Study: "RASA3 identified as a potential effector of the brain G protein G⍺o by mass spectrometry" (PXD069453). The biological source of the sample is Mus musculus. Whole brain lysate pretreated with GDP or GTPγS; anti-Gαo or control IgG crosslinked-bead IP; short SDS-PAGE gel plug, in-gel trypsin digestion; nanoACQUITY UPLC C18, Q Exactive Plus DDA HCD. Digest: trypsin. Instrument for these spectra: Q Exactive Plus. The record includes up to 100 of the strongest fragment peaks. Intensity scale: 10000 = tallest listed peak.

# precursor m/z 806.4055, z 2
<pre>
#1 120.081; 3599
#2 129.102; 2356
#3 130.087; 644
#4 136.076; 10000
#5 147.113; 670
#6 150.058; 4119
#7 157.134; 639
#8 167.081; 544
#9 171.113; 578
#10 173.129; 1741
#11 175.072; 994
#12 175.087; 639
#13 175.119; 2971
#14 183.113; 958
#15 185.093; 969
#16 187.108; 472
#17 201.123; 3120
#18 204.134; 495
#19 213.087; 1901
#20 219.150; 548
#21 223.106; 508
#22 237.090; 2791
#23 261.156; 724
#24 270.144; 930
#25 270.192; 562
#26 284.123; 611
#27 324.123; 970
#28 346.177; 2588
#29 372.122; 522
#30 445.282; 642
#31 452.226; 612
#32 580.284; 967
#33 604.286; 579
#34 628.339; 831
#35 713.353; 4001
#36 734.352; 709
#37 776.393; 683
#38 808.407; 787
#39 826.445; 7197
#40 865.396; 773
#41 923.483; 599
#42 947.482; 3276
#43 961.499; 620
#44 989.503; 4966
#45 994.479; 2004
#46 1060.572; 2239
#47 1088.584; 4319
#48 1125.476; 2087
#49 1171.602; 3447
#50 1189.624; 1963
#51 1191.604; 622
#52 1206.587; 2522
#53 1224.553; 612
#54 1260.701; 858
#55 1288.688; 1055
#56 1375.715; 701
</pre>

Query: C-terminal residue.
M, methionine.

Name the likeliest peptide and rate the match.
{"RLSPGSDIYVTVSSM": "99%"}

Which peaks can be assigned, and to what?
136.076 imm. Y, 150.058 y1, 167.081 SP-H2O internal, 173.129 LS-CO internal, 175.072 SS internal, 183.113 LS-H2O internal, 185.093 SP internal, 187.108 VS internal, 201.123 LS internal, 237.090 y2, 270.192 b2, 324.123 y3, 713.353 b7, 826.445 b8, 989.503 b9, 1060.572 a10, 1088.584 b10, 1171.602 b11-H2O, 1189.624 b11, 1260.701 a12, 1288.688 b12, 1375.715 b13

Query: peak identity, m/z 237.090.
mz=237.090; ion=y2; description=the last 2 residues (SM), charge 1+

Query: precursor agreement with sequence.
With a calculated m/z of 806.4060, the error comes to -0.6 ppm.

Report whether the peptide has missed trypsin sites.
1; cleavage was missed after R1.

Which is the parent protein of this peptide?
Signal-induced proliferation-associated 1-like protein 1 (Sipa1l1, Q8C0T5), residues 1125 to 1139.